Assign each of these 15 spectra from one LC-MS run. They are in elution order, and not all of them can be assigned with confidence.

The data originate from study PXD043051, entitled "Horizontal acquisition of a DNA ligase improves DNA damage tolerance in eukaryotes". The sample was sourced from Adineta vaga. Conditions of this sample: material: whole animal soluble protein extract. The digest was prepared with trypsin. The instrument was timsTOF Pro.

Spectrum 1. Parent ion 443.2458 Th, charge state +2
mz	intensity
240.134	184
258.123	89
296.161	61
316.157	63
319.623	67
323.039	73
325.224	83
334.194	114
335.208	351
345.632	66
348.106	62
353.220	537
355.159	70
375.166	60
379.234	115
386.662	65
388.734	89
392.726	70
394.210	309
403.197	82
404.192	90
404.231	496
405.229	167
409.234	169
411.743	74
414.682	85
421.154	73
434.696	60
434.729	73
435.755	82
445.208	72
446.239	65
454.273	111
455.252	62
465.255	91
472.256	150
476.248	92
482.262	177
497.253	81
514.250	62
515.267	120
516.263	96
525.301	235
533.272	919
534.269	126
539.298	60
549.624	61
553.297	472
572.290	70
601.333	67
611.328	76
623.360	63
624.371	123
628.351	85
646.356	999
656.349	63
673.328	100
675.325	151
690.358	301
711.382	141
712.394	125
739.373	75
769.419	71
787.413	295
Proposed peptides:
1. (-18.01)-EKLEAWK | possible
Ions assigned: 646.356 (y5+), 533.272 (y4+), 353.220 (b3+), 404.231 (y3+), 553.297 (b5+), 335.208 (b3-H2O+), 525.301 (a5+), 240.134 (b2+), 482.262 (b4+), 711.382 (a6+), 515.267 (y4-H2O+), 258.123 (int. AW), 628.351 (y5-H2O+), 325.224 (a3+), 739.373 (b6+), 434.729 (prec-NH3++)

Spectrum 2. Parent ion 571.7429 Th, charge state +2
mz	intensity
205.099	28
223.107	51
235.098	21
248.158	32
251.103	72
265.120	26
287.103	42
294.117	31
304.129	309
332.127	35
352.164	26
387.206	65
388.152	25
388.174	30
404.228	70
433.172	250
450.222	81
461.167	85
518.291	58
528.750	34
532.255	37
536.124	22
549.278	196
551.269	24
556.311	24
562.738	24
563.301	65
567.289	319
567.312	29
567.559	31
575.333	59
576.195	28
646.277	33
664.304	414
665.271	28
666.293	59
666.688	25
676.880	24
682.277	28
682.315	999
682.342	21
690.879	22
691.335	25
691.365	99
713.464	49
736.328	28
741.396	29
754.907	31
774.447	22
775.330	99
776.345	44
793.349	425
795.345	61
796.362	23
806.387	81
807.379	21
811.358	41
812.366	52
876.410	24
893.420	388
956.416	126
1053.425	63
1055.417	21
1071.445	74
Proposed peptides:
1. ADYE(-18.01)DYQTR | likely
2. ADYED(-18.01)YQTR | unlikely
Ions assigned for the first candidate: 682.315 (y5+), 793.349 (y6+), 664.304 (y5-H2O+), 567.289 (y4+), 433.172 (a4+), 549.278 (y4-H2O+), 956.416 (y7+), 775.330 (y6-H2O+), 461.167 (b4+), 1071.445 (y8+), 404.228 (y3+), 387.206 (y3-NH3+), 1053.425 (y8-H2O+), 332.127 (b3-H2O+), 388.174 (y6-H2O++), 576.195 (b5+), 562.738 (prec-H2O++)

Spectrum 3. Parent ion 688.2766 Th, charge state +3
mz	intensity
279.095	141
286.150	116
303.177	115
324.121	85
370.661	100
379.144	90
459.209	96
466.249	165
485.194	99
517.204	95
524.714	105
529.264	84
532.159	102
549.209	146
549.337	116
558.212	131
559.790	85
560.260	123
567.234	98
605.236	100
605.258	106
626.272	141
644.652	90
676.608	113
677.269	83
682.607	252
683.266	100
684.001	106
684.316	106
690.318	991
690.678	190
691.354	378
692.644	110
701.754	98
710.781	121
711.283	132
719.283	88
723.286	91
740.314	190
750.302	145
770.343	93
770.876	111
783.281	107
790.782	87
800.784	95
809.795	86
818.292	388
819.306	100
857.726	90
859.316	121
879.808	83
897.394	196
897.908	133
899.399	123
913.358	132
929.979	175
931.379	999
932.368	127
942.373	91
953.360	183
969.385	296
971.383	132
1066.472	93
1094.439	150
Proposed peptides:
1. YSEHDGELYDNNC(+57.02)YQR | likely
Ions assigned: 931.379 (b8+), 818.292 (b7+), 969.385 (y7+), 682.607 (prec-NH3+++), 740.314 (y5+), 1094.439 (b9+), 626.272 (y4+), 913.358 (b8-H2O+), 558.212 (y8-NH3++), 286.150 (y2-NH3+), 303.177 (y2+), 370.661 (y5++), 605.236 (b10++), 485.194 (y7++), 517.204 (b4+), 723.286 (y5-NH3+), 719.283 (b12++), 790.782 (b13-NH3++)

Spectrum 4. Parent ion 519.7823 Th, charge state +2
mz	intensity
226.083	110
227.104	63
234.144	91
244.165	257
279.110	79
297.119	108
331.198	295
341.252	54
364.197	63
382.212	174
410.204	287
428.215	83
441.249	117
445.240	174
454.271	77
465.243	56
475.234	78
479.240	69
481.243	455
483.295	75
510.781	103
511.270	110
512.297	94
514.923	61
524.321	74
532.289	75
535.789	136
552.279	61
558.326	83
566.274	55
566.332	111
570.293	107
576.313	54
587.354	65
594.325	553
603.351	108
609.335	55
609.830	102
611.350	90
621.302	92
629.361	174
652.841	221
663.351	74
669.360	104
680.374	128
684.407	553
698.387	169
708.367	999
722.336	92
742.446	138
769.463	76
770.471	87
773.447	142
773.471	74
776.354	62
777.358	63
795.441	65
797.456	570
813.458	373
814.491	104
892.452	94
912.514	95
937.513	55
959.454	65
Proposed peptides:
1. QD(-18.01)ALALNPSK | probable
Precursor error: -0.5 ppm | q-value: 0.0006
Ions assigned: 708.367 (b7+), 594.325 (b6+), 481.243 (b5+), 331.198 (y3+), 410.204 (b4+), 629.361 (y6+), 445.240 (y4+), 742.446 (y7+), 680.374 (a7+), 566.332 (a6+), 226.083 (b2+), 511.270 (prec-NH3++), 297.119 (b3+), 510.781 (prec-H2O++), 892.452 (b9+), 234.144 (y2+), 611.350 (y6-H2O+), 558.326 (y5+), 428.215 (y4-NH3+), 279.110 (b3-H2O+), 576.313 (b6-H2O+)

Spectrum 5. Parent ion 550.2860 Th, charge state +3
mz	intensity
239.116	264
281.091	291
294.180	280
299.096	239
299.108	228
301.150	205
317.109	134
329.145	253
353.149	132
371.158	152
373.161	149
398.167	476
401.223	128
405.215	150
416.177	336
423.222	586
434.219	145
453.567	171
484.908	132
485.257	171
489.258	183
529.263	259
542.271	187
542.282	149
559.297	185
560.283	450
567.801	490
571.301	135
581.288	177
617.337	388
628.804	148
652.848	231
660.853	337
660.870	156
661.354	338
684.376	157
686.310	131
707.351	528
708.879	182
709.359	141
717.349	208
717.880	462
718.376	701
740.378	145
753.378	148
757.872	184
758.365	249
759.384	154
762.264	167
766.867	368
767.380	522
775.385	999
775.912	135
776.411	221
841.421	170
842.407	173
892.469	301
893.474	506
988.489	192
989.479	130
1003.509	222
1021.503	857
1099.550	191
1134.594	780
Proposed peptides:
1. VDNSVIEK(+57.02)FHEFK | likely
Ions assigned: 775.385 (y12++), 1021.503 (y7+), 1134.594 (y8+), 718.376 (y11++ isotope), 423.222 (y3+), 707.351 (y5+), 567.801 (y8++), 398.167 (b4-H2O+), 717.880 (y11++), 560.283 (y4+), 617.337 (y9++), 766.867 (y12-NH3++), 661.354 (y10++ isotope), 660.853 (y10++), 416.177 (b4+), 892.469 (y6+), 294.180 (y2+), 329.145 (b3+), 299.096 (int. DNS-H2O), 1003.509 (y7-H2O+), 301.150 (a3+), 542.271 (y4-H2O+), 405.215 (y3-H2O+), 709.359 (y11-NH3++), 317.109 (int. DNS)

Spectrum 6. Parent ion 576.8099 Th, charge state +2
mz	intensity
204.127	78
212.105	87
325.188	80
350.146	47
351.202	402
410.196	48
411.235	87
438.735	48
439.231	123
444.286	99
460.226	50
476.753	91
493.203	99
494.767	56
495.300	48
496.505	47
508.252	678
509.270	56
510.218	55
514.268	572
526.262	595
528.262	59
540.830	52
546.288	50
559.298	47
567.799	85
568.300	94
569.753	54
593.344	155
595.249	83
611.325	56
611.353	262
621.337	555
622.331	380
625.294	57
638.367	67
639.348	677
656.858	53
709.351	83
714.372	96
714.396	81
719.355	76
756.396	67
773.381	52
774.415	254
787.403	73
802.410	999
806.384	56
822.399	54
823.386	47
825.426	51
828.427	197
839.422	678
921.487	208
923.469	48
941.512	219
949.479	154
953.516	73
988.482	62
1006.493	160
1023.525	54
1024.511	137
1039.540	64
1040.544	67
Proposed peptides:
1. QT(-18.01)LNSIYFGK | probable
Precursor error: +6.7 ppm | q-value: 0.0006
Ions assigned: 802.410 (b7+), 508.252 (b5-H2O+), 639.348 (b6+), 526.262 (b5+), 514.268 (y4+), 621.337 (b6-H2O+), 351.202 (y3+), 611.353 (a6+), 774.415 (a7+), 941.512 (y8+), 921.487 (a8+), 828.427 (y7+), 1006.493 (b9+), 949.479 (b8+), 439.231 (b4+), 568.300 (prec-NH3++), 212.105 (b2+), 411.235 (a4+), 567.799 (prec-H2O++), 325.188 (b3+), 988.482 (b9-H2O+)

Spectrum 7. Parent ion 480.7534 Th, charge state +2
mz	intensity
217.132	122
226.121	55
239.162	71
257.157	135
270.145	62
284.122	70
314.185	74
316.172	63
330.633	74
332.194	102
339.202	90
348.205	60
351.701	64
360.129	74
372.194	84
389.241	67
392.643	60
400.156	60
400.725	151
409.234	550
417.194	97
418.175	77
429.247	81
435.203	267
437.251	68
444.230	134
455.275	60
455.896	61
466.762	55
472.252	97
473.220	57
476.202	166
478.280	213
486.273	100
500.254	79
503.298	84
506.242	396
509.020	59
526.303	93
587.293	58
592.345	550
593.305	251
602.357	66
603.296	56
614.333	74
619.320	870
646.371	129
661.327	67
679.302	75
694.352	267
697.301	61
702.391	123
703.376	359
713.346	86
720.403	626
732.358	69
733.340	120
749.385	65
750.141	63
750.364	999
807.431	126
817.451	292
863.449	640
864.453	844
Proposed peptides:
1. PLMLAC(+57.02)QK | confident
Precursor error: -1.0 ppm | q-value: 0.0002
Ions assigned: 750.364 (y6+), 619.320 (y5+), 863.449 (y7+), 506.242 (y4+), 435.203 (y3+), 476.202 (int. MLAC(+57.02)), 733.340 (y6-NH3+), 417.194 (y3-H2O+), 526.303 (b5+), 418.175 (y3-NH3+), 314.185 (a3+), 437.251 (b4-H2O+), 455.275 (b4+), 473.220 (int. LAC(+57.02)Q)

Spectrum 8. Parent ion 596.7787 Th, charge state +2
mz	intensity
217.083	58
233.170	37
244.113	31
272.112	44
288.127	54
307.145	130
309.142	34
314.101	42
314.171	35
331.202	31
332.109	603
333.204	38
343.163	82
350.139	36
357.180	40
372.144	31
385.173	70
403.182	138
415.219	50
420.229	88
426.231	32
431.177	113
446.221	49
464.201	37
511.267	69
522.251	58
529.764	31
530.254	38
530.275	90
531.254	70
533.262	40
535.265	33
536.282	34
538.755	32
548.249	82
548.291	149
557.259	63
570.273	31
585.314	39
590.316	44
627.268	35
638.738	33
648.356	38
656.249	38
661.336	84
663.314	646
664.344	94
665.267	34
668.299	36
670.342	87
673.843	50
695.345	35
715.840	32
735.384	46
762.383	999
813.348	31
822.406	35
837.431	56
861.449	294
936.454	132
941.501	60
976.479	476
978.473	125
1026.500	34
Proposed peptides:
1. SEDVVDQIC(+57.02)K | confident
Precursor error: -1.1 ppm | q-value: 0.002
Ions assigned: 762.383 (y6+), 663.314 (y5+), 332.109 (b3+), 976.479 (y8+), 861.449 (y7+), 548.291 (y4+), 403.182 (a4+), 307.145 (y2+), 431.177 (b4+), 530.275 (y4-H2O+), 420.229 (y3+), 343.163 (int. VDQ), 531.254 (y4-NH3+), 217.083 (b2+), 314.101 (b3-H2O+), 357.180 (int. DQI), 530.254 (b5+), 314.171 (int. DVV), 627.268 (b6-H2O+)

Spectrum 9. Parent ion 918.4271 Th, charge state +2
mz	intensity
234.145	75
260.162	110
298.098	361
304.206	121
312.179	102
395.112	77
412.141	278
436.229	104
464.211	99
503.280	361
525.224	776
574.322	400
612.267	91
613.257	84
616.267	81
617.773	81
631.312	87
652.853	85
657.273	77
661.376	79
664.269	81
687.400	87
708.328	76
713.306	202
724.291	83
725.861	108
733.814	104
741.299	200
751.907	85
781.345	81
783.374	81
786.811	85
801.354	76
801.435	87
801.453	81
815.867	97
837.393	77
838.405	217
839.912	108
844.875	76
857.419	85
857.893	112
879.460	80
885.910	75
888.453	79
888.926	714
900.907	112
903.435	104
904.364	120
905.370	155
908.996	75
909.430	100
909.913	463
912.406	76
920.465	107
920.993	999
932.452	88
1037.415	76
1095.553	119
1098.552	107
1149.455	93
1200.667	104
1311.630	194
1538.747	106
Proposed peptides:
1. C(+57.02)HNLSDYM(+57.02)AIAEQVK | possible
2. C(+57.02)HNLSD(+57.02)YMAIAEQVK | unlikely
Ions assigned for the first candidate: 525.224 (b4+), 909.913 (prec-NH3++), 574.322 (y5+), 298.098 (b2+), 503.280 (y4+), 412.141 (b3+), 838.405 (y14++), 1311.630 (y11+), 1538.747 (y13+), 909.430 (prec-H2O++), 1149.455 (b9+), 612.267 (b5+), 687.400 (y6+), 395.112 (b3-NH3+)

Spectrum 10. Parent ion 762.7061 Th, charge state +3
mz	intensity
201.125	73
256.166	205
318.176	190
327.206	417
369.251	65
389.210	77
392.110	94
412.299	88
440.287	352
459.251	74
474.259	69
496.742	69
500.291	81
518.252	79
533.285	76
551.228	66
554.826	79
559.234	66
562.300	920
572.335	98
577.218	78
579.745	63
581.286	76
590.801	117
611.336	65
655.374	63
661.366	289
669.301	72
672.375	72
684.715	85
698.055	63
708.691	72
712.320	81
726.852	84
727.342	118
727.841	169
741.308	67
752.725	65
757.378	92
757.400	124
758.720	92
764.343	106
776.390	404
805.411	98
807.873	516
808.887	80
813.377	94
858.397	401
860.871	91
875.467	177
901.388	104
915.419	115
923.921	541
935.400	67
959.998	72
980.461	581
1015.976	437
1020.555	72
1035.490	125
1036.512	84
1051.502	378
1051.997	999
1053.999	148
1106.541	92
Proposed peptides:
1. ALAALMTYK(+57.02)C(+57.02)AC(+57.02)VDVPFGGGK | likely
Ions assigned: 562.300 (y6+), 980.461 (y17++), 923.921 (y16++), 807.873 (y14++), 1015.976 (y18++), 327.206 (b4+), 776.390 (y8+), 858.397 (y15++), 1051.502 (y19++), 440.287 (b5+), 661.366 (y7+), 256.166 (b3+), 318.176 (y4+), 875.467 (y9+), 1035.490 (y10+), 590.801 (b10++), 915.419 (y16-NH3++), 813.377 (b14++), 1106.541 (y11+), 518.252 (y10++), 672.375 (b7+), 1020.555 (b9+), 369.251 (int. LAAL)

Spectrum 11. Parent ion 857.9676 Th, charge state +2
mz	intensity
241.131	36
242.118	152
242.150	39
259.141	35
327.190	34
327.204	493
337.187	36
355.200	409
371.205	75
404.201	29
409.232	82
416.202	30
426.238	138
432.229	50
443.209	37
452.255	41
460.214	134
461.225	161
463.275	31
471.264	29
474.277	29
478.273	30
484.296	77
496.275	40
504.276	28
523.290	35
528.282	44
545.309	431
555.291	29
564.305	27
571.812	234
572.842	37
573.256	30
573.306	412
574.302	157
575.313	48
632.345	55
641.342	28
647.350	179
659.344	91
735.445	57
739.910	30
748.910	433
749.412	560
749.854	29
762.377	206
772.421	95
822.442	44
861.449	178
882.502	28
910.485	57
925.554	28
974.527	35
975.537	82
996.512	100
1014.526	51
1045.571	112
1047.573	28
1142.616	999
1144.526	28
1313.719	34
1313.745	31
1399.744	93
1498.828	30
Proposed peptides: no peptide assigned

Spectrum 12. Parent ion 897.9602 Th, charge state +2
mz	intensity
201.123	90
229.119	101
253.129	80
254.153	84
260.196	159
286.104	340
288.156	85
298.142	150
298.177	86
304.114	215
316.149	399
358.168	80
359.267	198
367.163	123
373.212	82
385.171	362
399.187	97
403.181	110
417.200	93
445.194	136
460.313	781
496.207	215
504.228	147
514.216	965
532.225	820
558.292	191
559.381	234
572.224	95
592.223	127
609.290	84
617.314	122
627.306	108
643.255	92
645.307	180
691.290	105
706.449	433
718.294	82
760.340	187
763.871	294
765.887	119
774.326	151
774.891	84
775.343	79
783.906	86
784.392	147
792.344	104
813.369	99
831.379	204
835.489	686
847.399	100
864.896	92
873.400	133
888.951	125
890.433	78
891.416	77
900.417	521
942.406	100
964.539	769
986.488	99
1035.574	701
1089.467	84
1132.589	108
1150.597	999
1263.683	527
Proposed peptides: not identified

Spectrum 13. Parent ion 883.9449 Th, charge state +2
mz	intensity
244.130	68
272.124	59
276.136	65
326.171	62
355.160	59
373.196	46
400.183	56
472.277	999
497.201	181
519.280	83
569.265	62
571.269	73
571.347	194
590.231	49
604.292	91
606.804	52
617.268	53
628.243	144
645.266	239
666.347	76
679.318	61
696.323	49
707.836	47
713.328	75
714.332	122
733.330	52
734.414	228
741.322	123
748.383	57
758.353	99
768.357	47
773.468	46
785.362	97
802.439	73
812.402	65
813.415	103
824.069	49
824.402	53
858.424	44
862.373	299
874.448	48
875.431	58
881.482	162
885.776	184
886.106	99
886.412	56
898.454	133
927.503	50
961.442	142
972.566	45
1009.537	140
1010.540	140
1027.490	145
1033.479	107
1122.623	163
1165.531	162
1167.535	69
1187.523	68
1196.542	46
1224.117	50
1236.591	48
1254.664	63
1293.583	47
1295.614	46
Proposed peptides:
1. N(+0.98)GVQNMLQFYVPEVK | probable
Precursor error: +2.5 ppm | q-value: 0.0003 | Protein: NFU1 iron-sulfur cluster scaffold homolog, mitochondrial (EDS130_LOCUS35343, A0A815K6F4)
Ions assigned: 472.277 (y4+), 645.266 (b6+), 734.414 (y6+), 571.347 (y5+), 497.201 (b5-NH3+), 1122.623 (y9+), 881.482 (y7+), 628.243 (b6-NH3+), 1010.540 (y8+ isotope), 1009.537 (y8+), 741.322 (b7-NH3+), 1033.479 (b9+), 758.353 (b7+), 244.130 (a3+), 276.136 (int. QF), 326.171 (int. VPE), 272.124 (b3+), 875.431 (prec-NH3++), 748.383 (y12++), 886.412 (b8+), 400.183 (b4+), 617.268 (a6+), 1196.542 (b10+), 1295.614 (b11+)

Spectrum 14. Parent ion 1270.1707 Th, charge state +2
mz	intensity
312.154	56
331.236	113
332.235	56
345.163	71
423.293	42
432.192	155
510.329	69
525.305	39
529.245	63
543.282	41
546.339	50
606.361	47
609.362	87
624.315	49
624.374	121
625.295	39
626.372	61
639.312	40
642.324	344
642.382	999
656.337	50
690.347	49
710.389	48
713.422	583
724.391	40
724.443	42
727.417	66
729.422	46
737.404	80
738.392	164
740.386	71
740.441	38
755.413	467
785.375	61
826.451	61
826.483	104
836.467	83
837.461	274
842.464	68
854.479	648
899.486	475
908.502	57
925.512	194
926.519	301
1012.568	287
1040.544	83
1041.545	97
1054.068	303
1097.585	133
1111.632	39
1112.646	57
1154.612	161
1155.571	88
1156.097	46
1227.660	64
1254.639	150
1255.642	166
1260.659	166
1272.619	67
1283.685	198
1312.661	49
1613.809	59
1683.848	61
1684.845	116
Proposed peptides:
1. MVNSPILIADN(+0.98)AGDILGEAPDVLAK via the M+2 peak | possible
2. MVNSPILIADNAGDILGEAPDVLAK via the M+3 peak | unlikely
Protein: Uncharacterized protein (EDS130_LOCUS188, A0A813MEB9)
Ions assigned for the first candidate: 642.382 (y6+), 713.422 (y7+), 899.486 (y9+), 755.413 (b7+), 642.324 (b6+), 1012.568 (y10+), 1260.659 (prec-NH3++), 738.392 (b7-NH3+), 432.192 (b4+), 624.374 (y6-H2O+), 331.236 (y3+), 737.404 (b7-H2O+), 345.163 (b3+), 842.464 (y8+), 727.417 (a7+), 529.245 (b5+), 312.154 (int. PDV), 624.315 (b6-H2O+), 625.295 (b6-NH3+)

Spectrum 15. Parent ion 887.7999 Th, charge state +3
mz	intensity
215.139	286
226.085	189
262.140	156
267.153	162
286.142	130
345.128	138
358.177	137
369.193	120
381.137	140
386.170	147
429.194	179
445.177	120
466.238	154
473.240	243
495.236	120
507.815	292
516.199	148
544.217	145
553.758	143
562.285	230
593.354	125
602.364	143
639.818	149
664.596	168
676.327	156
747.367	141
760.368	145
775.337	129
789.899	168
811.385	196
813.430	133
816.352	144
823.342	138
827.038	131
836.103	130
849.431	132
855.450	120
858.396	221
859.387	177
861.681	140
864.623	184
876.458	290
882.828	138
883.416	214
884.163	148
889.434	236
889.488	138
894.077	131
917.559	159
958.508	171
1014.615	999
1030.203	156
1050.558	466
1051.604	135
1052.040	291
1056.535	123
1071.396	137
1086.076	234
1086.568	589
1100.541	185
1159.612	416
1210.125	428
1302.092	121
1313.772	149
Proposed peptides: unassigned